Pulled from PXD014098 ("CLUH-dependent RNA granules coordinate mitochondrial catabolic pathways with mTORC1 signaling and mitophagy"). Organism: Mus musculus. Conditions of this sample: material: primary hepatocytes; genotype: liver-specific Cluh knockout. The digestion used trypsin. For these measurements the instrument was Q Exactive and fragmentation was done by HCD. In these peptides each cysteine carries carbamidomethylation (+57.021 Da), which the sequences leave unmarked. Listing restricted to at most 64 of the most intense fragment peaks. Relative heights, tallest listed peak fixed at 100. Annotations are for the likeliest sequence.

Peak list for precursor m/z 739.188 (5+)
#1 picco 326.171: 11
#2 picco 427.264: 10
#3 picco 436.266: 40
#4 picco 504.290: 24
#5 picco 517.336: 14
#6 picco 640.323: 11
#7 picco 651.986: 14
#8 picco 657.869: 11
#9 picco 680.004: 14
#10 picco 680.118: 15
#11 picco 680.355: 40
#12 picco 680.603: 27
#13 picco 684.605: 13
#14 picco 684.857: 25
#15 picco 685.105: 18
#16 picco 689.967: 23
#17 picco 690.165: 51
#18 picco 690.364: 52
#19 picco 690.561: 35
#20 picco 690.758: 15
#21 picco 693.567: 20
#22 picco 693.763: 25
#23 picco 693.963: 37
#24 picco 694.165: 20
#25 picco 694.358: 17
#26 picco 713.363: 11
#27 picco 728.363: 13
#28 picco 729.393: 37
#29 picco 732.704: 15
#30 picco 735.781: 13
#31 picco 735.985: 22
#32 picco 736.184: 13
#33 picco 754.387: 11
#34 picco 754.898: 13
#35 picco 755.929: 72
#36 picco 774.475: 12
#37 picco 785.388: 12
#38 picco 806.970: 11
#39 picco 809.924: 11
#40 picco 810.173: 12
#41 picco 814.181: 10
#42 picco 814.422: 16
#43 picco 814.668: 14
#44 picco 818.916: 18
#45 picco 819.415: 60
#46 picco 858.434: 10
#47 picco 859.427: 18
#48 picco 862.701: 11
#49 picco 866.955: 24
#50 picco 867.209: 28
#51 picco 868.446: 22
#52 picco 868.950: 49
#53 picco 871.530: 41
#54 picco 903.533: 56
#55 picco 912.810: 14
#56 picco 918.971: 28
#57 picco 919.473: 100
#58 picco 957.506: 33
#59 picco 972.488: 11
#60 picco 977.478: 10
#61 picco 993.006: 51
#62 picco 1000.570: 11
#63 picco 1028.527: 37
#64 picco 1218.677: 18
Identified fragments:
y5+ 517.336
y8+ +GTV 774.475
y9+ +P 871.530
y9++ 436.266
y10+ +E 1000.570
y13++ +EGK 657.869
y15++ +PV 755.929
y15+++ 504.290
y32^5 693.567
b3+ +LDP 326.171
b9+ 957.506
b17++ 972.488
y9-H2O++ 427.264
prec-NH3^5 735.781
y32^5 13C 693.763
y32^5 13C2 693.963
y32^5 13C3 694.165
prec-NH3^5 13C 735.985
prec-NH3^5 13C2 736.184
Candidate peptides:
- LDPIGAKFDPYEHEALFHTPVEGKEPGTVALVSK, probability 0.90
PTMs: none
Calculated mass: 3690.8934 Da
Share of listed intensity explained: 28%
Bonds covered: 10 of 33
Protein: GrpE protein homolog 1, mitochondrial (Grpel1, Q99LP6)
Location: 163-196
Precursor neutral mass: 3690.904 Da
Order not shown by the fragments: L1-D2, I4-D9, P10-F17, H18-T19, P20-V21, E22-K24, G27-V29, A30-K34